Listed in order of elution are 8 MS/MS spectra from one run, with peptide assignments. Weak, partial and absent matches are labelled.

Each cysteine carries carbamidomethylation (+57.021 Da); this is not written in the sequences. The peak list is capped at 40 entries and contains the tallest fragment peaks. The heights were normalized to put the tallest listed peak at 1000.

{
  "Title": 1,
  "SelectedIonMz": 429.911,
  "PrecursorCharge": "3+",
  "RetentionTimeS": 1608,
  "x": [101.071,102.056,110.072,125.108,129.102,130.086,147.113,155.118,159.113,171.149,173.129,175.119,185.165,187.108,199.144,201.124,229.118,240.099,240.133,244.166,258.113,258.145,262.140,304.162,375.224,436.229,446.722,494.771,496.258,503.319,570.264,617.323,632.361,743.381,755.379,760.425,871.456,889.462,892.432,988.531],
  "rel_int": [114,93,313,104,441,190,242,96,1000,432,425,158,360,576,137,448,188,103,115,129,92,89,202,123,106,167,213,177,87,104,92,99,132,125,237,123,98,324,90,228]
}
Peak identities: {"y(1) +K": 147.113, "y(2) +D": 262.140, "y(3) +I": 375.224, "y(4) +K": 503.319, "y(5) +E": 632.361, "y(6) +Q": 760.425, "y(7) +E": 889.462, "y(8) +V": 988.531, "y(8) 2+": 494.771, "b(2) +LS": 201.124, "y(1)-H2O": 129.102, "y(1)-NH3": 130.086, "y(7)-H2O": 871.456, "y(7)-H2O 2+": 436.229, "a(2)": 173.129, "imm(Q)": 101.071, "imm(E)": 102.056}
Best candidate: LSVVEQEKIDK
P(correct): 0.99
Mods: none
Intensity explained: 42%
Residues the ladder does not order: L1-S2

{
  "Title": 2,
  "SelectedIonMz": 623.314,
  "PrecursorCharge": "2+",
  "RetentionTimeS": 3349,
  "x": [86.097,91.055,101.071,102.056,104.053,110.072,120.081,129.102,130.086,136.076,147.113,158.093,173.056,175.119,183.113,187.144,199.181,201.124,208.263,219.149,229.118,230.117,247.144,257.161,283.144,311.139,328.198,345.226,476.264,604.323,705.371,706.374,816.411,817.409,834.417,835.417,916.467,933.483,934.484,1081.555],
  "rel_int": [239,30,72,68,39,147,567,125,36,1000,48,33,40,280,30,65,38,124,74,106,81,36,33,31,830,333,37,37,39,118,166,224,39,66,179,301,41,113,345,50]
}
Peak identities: {"y(1) +R": 175.119, "y(7)": 817.409, "y(8) +V": 916.467, "b(2) +TV": 201.124, "y(1)-NH3": 158.093, "y(2)-NH3": 257.161, "b(2)-H2O": 183.113, "imm(E)": 102.056}
Best candidate: TVEVADEEVVR
P(correct): 0.90
Mods: none
Intensity explained: 11%
Residues the ladder does not order: T1-V2, A5-V10
Another precursor seems to contribute: YFVETGAMAVR (2+, m/z 622.31): b(2) 311.139, y(3) 345.226, y(4) 476.264, y(6) 604.323, y(7) 705.371, y(8) 834.417, y(9) 933.483

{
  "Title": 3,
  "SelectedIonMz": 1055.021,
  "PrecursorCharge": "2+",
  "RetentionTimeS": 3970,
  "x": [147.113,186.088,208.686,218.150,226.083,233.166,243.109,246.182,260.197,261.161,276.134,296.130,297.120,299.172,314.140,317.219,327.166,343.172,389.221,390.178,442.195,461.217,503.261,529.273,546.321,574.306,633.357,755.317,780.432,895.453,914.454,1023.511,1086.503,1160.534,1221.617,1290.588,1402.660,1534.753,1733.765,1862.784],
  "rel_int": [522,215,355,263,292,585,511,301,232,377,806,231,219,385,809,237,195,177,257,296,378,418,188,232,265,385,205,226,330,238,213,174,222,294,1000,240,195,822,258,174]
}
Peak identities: {"y(1) +K": 147.113, "y(2) +L": 260.197, "b(8)": 914.454, "b(10) +GD": 1086.503, "b(12) +GF": 1290.588, "y(9)-H2O 2+": 503.261}
Best candidate: IVDRIDSDGDGFVTTEELK
P(correct): 0.90
Mods: none
Intensity explained: 12%
Residues the ladder does not order: I1-D8, G9-D10, G11-F12, V13-E17

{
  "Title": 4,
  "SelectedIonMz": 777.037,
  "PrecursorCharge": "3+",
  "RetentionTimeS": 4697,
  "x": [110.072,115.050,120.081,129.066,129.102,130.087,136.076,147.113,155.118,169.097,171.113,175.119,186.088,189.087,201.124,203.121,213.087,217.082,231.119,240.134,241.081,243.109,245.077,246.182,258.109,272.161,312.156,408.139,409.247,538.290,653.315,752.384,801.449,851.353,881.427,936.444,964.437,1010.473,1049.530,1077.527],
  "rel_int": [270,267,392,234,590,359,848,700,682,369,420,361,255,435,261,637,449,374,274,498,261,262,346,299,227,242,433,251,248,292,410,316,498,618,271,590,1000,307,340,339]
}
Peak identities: {"y(1) +K": 147.113, "y(2) +V": 246.182, "y(3) +Y": 409.247, "y(4) +E": 538.290, "y(5) +D": 653.315, "y(6) +V": 752.384, "y(7) +E": 881.427, "y(8) +E": 1010.473, "b(2) +SE": 217.082, "b(7)": 851.353, "b(8) +L": 964.437, "b(9) +L": 1077.527, "y(1)-H2O": 129.102, "y(1)-NH3": 130.087, "a(2)": 189.087, "a(8)": 936.444, "a(9)": 1049.530, "int(GG)": 115.050, "int(LG)": 171.113, "int(GQ)": 186.088, "int(GGQ)": 243.109, "int(DE)": 245.077, "int(QE)": 258.109, "int(EYD)": 408.139, "imm(Y)": 136.076}
Best candidate: SEYDREALLGGQEEVDEYVK
P(correct): 0.99
Mods: none
Intensity explained: 64%
Residues the ladder does not order: S1-E2, Y3-A7, G10-Q12

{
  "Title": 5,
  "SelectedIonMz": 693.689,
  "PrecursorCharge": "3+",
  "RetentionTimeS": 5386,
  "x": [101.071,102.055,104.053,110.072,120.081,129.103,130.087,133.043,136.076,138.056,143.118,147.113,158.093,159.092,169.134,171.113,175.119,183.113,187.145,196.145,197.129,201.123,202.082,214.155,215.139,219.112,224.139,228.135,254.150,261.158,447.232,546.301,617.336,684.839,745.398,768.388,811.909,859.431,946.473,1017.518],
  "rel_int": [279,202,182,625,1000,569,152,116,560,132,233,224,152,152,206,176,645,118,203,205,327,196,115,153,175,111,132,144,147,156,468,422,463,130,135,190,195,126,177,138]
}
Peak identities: {"y(1) +R": 175.119, "y(4) +SNA": 447.232, "y(5) +V": 546.301, "y(6) +A": 617.336, "y(7) +Q": 745.398, "y(8) +N": 859.431, "y(9) +S": 946.473, "y(10) +A": 1017.518, "b(2) +LG": 171.113, "y(1)-NH3": 158.093, "a(2)": 143.118, "int(IT-CO)": 187.145, "int(IT-H2O)": 197.129, "int(SN)": 202.082, "int(IT)": 215.139, "imm(Q)": 101.071, "imm(M)": 104.053, "imm(F)": 120.081}
Best candidate: LGNDFMGITLASNQAVSNAR
P(correct): 0.90
Mods: none
Intensity explained: 53%
Residues the ladder does not order: L1-G2, N3-L10, S17-A19

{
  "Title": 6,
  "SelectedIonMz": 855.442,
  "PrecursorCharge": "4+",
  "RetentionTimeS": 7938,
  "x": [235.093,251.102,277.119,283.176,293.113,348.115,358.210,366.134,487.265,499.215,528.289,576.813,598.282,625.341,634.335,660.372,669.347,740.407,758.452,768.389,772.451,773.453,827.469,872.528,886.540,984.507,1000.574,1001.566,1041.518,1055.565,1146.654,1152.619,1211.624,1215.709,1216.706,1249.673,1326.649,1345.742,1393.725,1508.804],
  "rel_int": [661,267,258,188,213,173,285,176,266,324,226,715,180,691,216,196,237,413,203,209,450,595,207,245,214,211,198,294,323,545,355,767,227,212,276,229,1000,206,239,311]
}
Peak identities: {"y(6)": 772.451, "y(9) +PAD": 1055.565, "y(9) 2+": 528.289, "y(10) +P": 1152.619, "y(10) 2+": 576.813, "y(11) +P": 1249.673, "y(11) 2+": 625.341, "y(13) +SG": 1393.725, "b(2) +SY": 251.102, "int(PSQAD)": 499.215, "int(PSQADV)": 598.282}
Best candidate: SYIEGYVPSQADVAVFEAVSGPPPADLYHALR
P(correct): 0.60

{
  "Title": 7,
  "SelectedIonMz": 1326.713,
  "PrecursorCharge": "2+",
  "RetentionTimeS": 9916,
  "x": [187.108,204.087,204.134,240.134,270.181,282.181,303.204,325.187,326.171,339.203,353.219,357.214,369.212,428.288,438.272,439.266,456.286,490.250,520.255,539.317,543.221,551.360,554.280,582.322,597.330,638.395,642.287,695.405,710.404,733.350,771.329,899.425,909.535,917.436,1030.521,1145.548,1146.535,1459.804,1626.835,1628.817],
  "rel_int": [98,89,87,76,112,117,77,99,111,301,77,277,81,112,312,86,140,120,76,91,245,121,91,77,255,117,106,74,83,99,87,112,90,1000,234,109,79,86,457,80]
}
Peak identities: {"y(4)": 490.250, "y(6) +GW": 733.350, "y(8) +PS": 917.436, "y(9) +I": 1030.521, "y(10) +D": 1145.548, "y(15)": 1626.835, "b(2) +SV": 187.108, "b(4) +LG": 357.214, "b(5) +V": 456.286, "y(8)-H2O": 899.425, "b(3)-H2O": 282.181, "b(4)-H2O": 339.203, "b(5)-H2O": 438.272, "b(6)-H2O": 551.360, "b(8)-H2O": 695.405, "b(10)-H2O": 909.535, "a(5)": 428.288, "int(VLG)": 270.181, "int(DIP)": 326.171, "int(PIAS)": 369.212, "int(PSGWD)": 543.221, "int(PSGWDV)": 642.287}
Best candidate: SVLGVLSGLTVPIASIDIPSGWDVEK
P(correct): 0.90
Mods: none
Intensity explained: 72%
Residues the ladder does not order: S1-V2, L3-G4, L6-V11, P12-I16, P19-S20, G21-W22, D23-K26

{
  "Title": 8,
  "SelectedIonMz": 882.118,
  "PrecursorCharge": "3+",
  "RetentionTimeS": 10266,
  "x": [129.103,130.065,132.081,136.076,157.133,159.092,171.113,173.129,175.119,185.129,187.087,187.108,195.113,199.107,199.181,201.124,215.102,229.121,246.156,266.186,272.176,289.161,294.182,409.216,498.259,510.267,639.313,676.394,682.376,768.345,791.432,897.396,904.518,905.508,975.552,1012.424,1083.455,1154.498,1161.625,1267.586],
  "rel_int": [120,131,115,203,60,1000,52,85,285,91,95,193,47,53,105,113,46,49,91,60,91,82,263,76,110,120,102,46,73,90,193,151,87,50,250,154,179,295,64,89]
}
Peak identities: {"y(1) +R": 175.119, "y(3) +GG": 289.161}
Best candidate: GALRPGSLDAEIDSLTSMLAELDGGR
P(correct): 0.45
Another precursor seems to contribute: DVPPVPTLADIAWIAADEEETYAR (3+, m/z 881.43): b(2) 215.102, y(2) 246.156, y(3) 409.216, y(4) 510.267, y(5) 639.313, y(7) 897.396, y(8) 1012.424, y(9) 1083.455, y(10) 1154.498, y(11) 1267.586

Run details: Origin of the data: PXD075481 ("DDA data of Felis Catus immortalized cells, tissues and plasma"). Organism: Felis catus. Experimental condition: material: brain tissue; health: healthy. Proteins were cut into peptides with trypsin. The instrument in this experiment was Q Exactive HF; ions were fragmented by HCD.